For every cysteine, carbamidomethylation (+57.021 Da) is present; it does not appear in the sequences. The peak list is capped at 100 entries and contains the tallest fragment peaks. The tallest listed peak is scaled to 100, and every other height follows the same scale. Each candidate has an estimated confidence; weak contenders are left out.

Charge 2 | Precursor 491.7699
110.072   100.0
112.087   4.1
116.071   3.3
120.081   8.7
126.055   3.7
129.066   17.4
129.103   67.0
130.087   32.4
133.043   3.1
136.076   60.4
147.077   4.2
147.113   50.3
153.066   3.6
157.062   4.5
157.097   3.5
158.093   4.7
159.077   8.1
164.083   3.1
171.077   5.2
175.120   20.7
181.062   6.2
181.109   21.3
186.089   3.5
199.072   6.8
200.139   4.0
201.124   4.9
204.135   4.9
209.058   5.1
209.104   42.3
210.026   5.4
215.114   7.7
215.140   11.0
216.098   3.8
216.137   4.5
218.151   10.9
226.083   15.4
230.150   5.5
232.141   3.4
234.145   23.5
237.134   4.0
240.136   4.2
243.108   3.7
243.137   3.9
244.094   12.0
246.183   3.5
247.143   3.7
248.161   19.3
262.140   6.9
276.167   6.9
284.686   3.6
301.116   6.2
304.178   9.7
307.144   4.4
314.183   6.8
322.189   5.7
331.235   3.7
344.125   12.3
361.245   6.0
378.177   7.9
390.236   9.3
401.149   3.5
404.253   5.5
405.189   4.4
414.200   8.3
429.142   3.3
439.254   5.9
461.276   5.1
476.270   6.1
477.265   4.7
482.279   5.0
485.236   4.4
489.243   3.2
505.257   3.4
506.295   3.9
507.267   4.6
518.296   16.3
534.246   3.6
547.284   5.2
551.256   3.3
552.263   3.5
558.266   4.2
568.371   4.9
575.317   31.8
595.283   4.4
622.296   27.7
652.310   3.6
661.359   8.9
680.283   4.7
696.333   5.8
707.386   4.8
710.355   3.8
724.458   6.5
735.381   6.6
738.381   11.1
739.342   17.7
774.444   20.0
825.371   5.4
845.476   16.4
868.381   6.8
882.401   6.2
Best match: HALGQDITK - secure, 99%
Precursor mass error: +0.9 ppm
Intensity explained: 45%
Bond coverage: 7 of 8
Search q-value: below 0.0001
Neutral mass: 981.525 Da
Stretches of unproven order: G4-Q5
Peak identities: 110.072 -> imm. H | 129.103 -> y1-18 | 130.087 -> y1-17 | 147.113 -> y1 | 181.109 -> a2 | 209.104 -> b2 | 230.150 -> y2-18 | 248.161 -> y2 | 301.116 -> GQD internal | 304.178 -> b3-18 | 322.189 -> b3 | 361.245 -> y3 | 414.200 -> LGQD internal | 476.270 -> y4 | 507.267 -> b5 | 622.296 -> b6 | 661.359 -> y6 | 707.386 -> a7 | 735.381 -> b7 | 774.444 -> y7 | 845.476 -> y8

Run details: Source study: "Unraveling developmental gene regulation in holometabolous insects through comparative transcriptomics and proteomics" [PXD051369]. The sample comes from Bombyx mori. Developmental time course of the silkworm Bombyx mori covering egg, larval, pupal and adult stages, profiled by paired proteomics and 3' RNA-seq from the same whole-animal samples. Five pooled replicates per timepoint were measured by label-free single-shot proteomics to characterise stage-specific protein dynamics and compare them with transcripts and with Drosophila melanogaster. Recorded for this sample: material: whole animal; time: pupa, day 3 post-pupation; stage: pupa. The digest was prepared with trypsin. Data were collected with HCD fragmentation on Orbitrap Exploris 480.